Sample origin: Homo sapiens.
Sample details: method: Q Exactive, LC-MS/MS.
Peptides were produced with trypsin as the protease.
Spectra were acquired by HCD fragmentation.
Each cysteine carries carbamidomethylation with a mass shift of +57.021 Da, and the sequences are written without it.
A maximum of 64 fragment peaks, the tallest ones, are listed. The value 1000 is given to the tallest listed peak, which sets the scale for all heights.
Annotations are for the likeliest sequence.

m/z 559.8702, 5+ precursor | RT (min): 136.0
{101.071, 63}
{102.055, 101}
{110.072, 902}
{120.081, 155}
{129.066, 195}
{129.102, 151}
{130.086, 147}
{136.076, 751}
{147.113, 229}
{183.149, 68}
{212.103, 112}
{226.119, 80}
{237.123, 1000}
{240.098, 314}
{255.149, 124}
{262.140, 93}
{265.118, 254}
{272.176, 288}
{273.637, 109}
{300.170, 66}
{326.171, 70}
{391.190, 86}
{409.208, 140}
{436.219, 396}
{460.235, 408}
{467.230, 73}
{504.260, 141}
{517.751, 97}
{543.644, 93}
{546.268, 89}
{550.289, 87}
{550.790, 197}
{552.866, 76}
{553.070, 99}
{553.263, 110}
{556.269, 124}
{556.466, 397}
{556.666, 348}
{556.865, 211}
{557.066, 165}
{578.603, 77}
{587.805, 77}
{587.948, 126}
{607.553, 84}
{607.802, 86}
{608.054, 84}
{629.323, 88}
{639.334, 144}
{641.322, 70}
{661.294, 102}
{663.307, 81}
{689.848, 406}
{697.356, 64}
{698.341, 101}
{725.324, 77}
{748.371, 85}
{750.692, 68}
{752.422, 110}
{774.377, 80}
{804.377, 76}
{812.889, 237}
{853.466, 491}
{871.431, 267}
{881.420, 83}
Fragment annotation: {"147.113": "y1+ +K", "262.140": "y2+ +D", "409.208": "y3+ +F", "546.268": "y4+ +H", "273.637": "y4++", "661.294": "y5+ +D", "774.377": "y6+ +L", "871.431": "y7+ +P", "436.219": "y7++", "517.751": "y8++ +Y", "391.190": "y9+++ +H", "240.098": "b2+ +(pyro)-QQ", "467.230": "b8++", "587.805": "b10++ +LQ", "748.371": "b13++ +TYG", "812.889": "b14++ +E", "881.420": "b15++ +H", "587.948": "b15+++", "750.692": "b19+++", "129.102": "y1-H2O+", "130.086": "y1-NH3+", "629.323": "b11-H2O++", "804.377": "b14-NH3++", "212.103": "a2+", "556.269": "p-H2O^5", "556.466": "p-NH3^5", "237.123": "internal-TY-CO", "265.118": "internal-TY", "326.171": "internal-PLD", "725.324": "internal-PLDHFD", "101.071": "immonium Q", "102.055": "immonium E", "110.072": "immonium H", "120.081": "immonium F", "136.076": "immonium Y", "556.666": "p-NH3^5 M+1", "556.865": "p-NH3^5 M+2", "557.066": "p-NH3^5 M+3"}
Rank 1: (pyro)-QQESLARHLQTYGEHYPLDHFDK
Est. probability: 99%
Alternative assignments: -
Molecular formula: C125H179N35O39; Protein: 2-oxoisovalerate dehydrogenase subunit alpha, mitochondrial (BCKDHA, P12694); Residues: 423-445; Protein's organism: Homo sapiens; Observed mass: 2794.315 Da; Order not shown by the fragments: Q1-Q2, E3-H8, L9-Q10, T11-G13